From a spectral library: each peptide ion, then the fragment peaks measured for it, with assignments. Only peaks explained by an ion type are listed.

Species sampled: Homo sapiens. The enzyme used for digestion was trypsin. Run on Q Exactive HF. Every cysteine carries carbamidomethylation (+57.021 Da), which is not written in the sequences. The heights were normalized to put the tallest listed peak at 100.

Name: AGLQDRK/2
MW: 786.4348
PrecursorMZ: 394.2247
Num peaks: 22
101.071 26 a2
129.066 10 b2
129.103 64 y1-H2O
130.087 26 y1-NH3
147.113 28 y1
214.155 15 a3
224.139 18 b3-H2O
264.648 13 y4-H2O^2
265.142 12 y4-NH3^2
303.214 100 y2
352.198 5 b4-H2O
353.182 5 b4-NH3
385.219 41 p-H2O^2
385.713 53 p-NH3^2
400.192 20 int QDR
418.244 18 y3
467.226 23 b5-H2O
513.281 26 int LQDR
529.271 12 y4-NH3
546.301 29 y4
613.341 16 a6
641.339 25 b6
How sure: highly likely

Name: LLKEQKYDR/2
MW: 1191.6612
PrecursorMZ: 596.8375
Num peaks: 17
136.076 7 Imm-Y
158.093 6 y1-NH3
175.119 91 y1
199.180 54 a2
227.176 6 b2
242.185 10 int LK
453.208 17 y3
475.240 10 y7-NH3^2
483.752 72 y7^2
484.318 6 b4
540.296 36 y8^2
581.299 22 y4
692.336 10 y5-NH3
709.359 43 y5
820.400 8 y6-H2O
838.406 100 y6
966.503 61 y7
How sure: almost certain